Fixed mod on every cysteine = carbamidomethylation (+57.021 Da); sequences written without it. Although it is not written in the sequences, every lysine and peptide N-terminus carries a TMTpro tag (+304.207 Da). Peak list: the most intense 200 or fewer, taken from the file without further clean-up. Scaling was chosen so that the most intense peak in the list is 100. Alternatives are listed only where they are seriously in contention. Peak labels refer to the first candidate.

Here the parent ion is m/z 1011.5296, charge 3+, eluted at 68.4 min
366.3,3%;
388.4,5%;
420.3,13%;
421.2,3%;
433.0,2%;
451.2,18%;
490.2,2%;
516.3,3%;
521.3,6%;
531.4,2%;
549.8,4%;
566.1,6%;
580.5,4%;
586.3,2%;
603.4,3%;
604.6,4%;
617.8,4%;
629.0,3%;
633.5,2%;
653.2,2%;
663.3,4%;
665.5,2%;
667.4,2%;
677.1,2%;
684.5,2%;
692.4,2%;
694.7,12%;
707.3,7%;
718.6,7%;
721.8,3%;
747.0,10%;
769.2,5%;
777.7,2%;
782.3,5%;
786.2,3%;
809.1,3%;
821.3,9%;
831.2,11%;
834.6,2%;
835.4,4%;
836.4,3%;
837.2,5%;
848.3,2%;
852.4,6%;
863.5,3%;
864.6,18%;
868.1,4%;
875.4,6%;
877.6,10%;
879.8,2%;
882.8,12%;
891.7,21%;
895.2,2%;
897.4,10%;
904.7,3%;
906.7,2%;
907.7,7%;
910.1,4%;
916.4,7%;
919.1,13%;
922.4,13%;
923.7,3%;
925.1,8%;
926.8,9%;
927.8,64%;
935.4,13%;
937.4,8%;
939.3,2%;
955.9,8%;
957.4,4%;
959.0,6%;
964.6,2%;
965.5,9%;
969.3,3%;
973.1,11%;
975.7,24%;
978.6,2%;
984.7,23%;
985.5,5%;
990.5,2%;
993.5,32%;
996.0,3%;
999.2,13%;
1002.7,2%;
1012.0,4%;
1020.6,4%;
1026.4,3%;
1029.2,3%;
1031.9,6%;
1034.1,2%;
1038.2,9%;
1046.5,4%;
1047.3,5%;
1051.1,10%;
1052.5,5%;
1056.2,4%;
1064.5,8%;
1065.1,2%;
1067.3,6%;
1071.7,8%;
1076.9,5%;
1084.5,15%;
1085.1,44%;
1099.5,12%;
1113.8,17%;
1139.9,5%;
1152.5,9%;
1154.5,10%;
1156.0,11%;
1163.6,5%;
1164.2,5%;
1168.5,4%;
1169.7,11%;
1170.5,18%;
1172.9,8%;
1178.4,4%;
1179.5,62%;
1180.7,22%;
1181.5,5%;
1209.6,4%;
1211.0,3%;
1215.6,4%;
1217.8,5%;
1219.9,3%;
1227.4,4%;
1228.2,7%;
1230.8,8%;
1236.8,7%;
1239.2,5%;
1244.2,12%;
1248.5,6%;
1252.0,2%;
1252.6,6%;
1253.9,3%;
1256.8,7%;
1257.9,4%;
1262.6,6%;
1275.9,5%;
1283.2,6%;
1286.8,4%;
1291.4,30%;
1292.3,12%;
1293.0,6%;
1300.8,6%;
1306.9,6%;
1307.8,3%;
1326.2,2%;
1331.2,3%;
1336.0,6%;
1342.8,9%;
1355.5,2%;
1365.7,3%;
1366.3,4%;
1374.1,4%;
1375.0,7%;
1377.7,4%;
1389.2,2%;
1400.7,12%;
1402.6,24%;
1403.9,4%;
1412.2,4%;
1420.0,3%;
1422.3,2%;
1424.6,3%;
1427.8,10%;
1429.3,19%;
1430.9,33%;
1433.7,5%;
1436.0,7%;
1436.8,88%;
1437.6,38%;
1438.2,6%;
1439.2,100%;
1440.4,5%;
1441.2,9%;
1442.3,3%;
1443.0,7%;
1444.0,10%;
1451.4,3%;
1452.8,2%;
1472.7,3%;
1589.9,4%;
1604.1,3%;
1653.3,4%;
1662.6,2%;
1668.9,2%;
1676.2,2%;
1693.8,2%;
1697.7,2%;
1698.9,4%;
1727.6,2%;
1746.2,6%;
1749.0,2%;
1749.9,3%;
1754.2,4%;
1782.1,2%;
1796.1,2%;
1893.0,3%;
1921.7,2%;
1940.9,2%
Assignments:
m/z 927.8: y11^2
m/z 1179.5: b8
m/z 1085.1: b14^2
m/z 993.5: y6
m/z 891.7: b11^2
m/z 864.6: y5
m/z 451.2: y1
m/z 1170.5: b16^2
m/z 1113.8: b15^2
m/z 935.4: b6
m/z 420.3: b1
m/z 1099.5: y14^2
m/z 1154.5: y15-H2O^2
m/z 955.9: b12^2
m/z 1064.5: b7
m/z 707.3: b4
m/z 521.3: b2
m/z 421.2: b1+i
m/z 1668.9: b10
Candidate: DTGEEVEDGKIEEEGLNEK
Probability: 99%
Elemental formula: C110[13C]21H213N25[15N]6O49 | Precursor error: +0.5 ppm | Explained intensity: 23% | Protein match: High mobility group nucleosome-binding domain-containing protein 5 (Hmgn5, Q9JL35) | Position in protein: 143-161 | Species: Mus musculus

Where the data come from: The sample derives from Mus musculus. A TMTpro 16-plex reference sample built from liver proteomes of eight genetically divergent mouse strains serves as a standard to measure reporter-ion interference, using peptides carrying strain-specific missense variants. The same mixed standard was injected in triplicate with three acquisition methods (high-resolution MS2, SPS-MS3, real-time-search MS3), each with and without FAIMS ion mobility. Sample conditions: material: liver; mixed channels: liver from 8 mouse strains (129S1/SvImJ, A/J, C57BL/6J, CAST/EiJ, NOD/ShiLtJ, NZO/HlLtJ, PWK/PhJ, WSB/EiJ). Digested with trypsin. Recorded with CID fragmentation (instrument: Orbitrap Eclipse). Fragment m/z values are accurate only to about 0.5.